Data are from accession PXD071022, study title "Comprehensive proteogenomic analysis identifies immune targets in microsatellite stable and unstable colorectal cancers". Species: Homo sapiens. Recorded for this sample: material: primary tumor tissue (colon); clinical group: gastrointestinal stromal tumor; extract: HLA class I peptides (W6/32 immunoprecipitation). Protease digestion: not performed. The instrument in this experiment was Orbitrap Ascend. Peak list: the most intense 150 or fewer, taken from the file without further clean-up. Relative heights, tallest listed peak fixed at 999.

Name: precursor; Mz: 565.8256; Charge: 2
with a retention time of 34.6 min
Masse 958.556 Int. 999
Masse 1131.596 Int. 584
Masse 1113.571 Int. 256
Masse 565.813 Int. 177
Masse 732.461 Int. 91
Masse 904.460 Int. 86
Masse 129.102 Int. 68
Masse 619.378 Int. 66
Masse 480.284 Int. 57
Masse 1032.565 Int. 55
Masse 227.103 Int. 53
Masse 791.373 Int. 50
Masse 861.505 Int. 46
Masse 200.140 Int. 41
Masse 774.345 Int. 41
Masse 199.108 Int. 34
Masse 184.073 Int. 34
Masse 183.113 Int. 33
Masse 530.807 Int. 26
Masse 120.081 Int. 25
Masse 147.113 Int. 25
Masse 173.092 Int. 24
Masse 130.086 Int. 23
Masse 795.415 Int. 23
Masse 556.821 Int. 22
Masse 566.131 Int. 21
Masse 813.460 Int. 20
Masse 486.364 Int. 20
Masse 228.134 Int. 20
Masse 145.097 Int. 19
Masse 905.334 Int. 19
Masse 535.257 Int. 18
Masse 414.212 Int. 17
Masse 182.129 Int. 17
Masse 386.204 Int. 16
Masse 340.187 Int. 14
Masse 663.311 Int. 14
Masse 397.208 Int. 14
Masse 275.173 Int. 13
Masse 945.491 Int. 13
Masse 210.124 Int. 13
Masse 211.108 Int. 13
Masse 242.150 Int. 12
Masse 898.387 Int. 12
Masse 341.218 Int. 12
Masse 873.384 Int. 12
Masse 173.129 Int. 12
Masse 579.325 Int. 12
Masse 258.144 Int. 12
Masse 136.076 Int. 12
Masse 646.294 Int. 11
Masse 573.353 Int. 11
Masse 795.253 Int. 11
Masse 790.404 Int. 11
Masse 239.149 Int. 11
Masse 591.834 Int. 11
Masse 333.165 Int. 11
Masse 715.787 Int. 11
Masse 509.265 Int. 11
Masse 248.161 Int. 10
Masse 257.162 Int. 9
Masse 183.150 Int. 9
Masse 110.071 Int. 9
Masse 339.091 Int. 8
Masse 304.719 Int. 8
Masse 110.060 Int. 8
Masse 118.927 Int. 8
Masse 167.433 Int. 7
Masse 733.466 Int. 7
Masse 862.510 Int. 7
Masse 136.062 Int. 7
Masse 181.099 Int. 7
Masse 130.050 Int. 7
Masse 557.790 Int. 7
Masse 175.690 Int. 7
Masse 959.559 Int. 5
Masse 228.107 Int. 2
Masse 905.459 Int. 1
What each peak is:
y1	147.113
y6	619.378
y7	732.461
y8	861.505
y9	958.556
b2	173.092
y1-H2O	129.102
y1-NH3	130.086
a2	145.097
a3	242.150
p-H2O++	556.821
internal-TP-H2O	181.099
internal-TP	199.108
internal-PE	227.103
internal-LGS	258.144
internal-PEL	340.187
internal-PELG	397.208
internal-PE M+1	228.107
y7 M+1	733.466
y8 M+1	862.510
y9 M+1	959.559
Rank 1: ATPELGSSLKK, probability 0.99
Modifications: none
Cleavages seen: 5 of 10
Protein: WD repeat-containing protein 26 (WDR26, Q9H7D7)
Protein positions: 106-116
Organism: Homo sapiens
Neutral mass: 1129.637 Da
Further peaks fit a co-eluting peptide: QVIQQMEQK (2+), giving b2 228.134, y2 275.173, b3 341.218, y4 535.257, y5 663.311, y6 791.373, y7 904.460